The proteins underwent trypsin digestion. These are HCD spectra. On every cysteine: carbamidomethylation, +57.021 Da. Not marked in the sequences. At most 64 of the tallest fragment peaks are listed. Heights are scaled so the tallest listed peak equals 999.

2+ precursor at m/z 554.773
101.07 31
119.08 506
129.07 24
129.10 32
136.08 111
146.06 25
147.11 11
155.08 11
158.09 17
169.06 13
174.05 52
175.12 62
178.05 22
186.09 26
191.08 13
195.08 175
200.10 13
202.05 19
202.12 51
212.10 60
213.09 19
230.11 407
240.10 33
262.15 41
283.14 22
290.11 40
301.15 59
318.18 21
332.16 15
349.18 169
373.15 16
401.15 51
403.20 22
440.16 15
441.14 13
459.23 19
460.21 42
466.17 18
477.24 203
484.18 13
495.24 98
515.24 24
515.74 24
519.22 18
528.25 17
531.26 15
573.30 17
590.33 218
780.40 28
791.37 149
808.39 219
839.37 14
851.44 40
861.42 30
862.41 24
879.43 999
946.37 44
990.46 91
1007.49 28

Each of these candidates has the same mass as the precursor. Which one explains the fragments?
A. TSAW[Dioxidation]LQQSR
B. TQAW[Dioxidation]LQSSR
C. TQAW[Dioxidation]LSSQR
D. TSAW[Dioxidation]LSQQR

B fits best. Matched ions (b and y): 3 for A, 11 for B, 9 for C and 2 for D.

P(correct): 0.90
Annotation:
m/z 101.07: imm Q
m/z 158.09: y1-17
m/z 175.12: y1
m/z 200.10: internal QA
m/z 202.12: a2
m/z 212.10: b2-18
m/z 213.09: b2-17
m/z 230.11: b2
m/z 262.15: y2
m/z 283.14: b3-18
m/z 290.11: internal AW[Dioxidation]
m/z 301.15: b3
m/z 332.16: y3-17
m/z 349.18: y3
m/z 403.20: internal AW[Dioxidation]L
m/z 459.23: y4-18
m/z 460.21: y4-17
m/z 477.24: y4
m/z 495.24: y8-18^2
m/z 519.22: b4
m/z 531.26: internal QAW[Dioxidation]L
m/z 573.30: y5-17
m/z 590.33: y5
m/z 791.37: y6-17
m/z 808.39: y6
m/z 861.42: y7-18
m/z 862.41: y7-17
m/z 879.43: y7
m/z 990.46: y8-17
m/z 1007.49: y8